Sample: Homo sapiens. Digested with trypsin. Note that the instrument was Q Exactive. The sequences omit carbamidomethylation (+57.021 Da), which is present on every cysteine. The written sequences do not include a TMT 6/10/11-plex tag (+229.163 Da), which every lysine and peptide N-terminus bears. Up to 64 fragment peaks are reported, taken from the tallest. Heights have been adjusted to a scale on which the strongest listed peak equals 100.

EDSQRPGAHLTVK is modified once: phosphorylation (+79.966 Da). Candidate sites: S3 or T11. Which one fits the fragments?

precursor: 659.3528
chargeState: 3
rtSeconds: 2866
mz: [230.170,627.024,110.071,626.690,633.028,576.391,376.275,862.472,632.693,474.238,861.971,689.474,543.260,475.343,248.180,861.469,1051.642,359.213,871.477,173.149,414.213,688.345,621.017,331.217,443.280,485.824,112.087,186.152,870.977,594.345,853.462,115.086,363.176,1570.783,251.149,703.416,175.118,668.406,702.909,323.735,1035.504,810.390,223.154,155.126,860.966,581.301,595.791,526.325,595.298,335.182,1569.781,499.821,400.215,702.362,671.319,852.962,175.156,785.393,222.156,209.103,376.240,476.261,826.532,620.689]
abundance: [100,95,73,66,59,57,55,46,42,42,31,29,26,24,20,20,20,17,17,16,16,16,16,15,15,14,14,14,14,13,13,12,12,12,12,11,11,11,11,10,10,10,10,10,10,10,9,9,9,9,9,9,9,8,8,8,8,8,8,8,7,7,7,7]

The modification must be on S3, not on T11, to fit y3 at 576.391, y4 at 689.474 and y8 at 1051.642. S3 is the modified position, so the peptide reads EDS(+79.97)QRPGAHLTVK.

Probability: 99%
Matched peaks:
y1: 376.275
y2: 475.343
y3: 576.391
y4: 689.474
y5: 826.532
y8: 1051.642
y8(2+): 526.325
y10(2+): 668.406
b1: 359.213
b2: 474.238
y11-H3PO4(2+): 702.909
b3-H3PO4: 543.260
b4-H3PO4: 671.319
b5-H3PO4(2+): 414.213
b9-H3PO4(2+): 595.298
b11-H3PO4(2+): 702.362
a1: 331.217
p-H3PO4(3+): 626.690
PGAH internal: 363.176
PGAHL internal: 476.261
immonium H: 110.071
immonium R-NH3: 112.087
intact tag: 230.170
p-H3PO4(3+) iso1: 627.024
y11-H3PO4(2+) iso1: 703.416